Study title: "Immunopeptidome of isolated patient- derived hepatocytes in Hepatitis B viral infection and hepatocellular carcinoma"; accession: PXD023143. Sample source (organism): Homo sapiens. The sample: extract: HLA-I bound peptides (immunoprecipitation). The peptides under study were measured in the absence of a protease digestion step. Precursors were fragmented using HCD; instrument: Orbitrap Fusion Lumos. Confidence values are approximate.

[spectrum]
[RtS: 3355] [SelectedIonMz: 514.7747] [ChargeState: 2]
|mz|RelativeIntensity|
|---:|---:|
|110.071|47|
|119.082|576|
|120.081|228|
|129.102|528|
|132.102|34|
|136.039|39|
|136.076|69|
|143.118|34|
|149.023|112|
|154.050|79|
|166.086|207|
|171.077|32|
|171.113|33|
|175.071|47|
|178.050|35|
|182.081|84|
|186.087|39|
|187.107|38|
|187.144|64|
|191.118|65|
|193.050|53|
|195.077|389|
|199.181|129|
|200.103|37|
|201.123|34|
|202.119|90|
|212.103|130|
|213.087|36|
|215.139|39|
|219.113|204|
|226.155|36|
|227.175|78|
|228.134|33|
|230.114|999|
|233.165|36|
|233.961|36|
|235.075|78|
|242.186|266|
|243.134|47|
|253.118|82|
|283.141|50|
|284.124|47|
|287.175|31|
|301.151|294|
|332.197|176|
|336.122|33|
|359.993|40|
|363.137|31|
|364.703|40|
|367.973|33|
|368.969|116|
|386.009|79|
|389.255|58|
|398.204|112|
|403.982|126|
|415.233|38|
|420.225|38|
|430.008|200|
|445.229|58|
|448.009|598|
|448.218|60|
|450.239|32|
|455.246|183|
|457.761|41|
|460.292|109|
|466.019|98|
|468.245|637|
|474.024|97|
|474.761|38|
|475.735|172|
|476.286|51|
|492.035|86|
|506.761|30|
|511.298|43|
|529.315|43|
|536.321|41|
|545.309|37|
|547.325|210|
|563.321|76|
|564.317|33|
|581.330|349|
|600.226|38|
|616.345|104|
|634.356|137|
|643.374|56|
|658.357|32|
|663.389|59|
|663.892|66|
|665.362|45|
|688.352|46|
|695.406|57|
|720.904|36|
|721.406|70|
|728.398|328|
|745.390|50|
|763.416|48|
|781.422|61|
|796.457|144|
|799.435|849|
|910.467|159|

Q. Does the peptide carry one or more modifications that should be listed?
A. Negative.

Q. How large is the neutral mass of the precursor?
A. The expression (m/z − 1.00728) × 2 evaluates to 1027.535 Da.

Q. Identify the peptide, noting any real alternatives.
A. TQAFIKSSF
Assignment confidence: 99%

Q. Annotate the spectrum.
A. {"imm. F": 120.081, "y1": 166.086, "int. SS": 175.071, "int. AF-CO": 191.118, "int. QA": 200.103, "a2": 202.119, "b2-H2O": 212.103, "b2-NH3": 213.087, "int. AF": 219.113, "b2": 230.114, "int. IK": 242.186, "y2": 253.118, "b3-H2O": 283.141, "b3-NH3": 284.124, "b3": 301.151, "int. AFI": 332.197, "y6++": 364.703, "int. FIK": 389.255, "a4": 420.225, "b4": 448.218, "y4-H2O": 450.239, "y8-H2O++": 455.246, "int. AFIK": 460.292, "y4": 468.245, "int. FIKS": 476.286, "y5-H2O": 563.321, "y5": 581.330, "y6": 728.398, "y7-H2O": 781.422, "y7": 799.435, "y8-NH3": 910.467}
Looks chimeric with: SM[+15.9949]TLAIHEI, charge 2, m/z 515.77; its peaks: y1 132.102, b2 235.075, b3 336.122, y3 398.204, y6 695.406, y7 796.457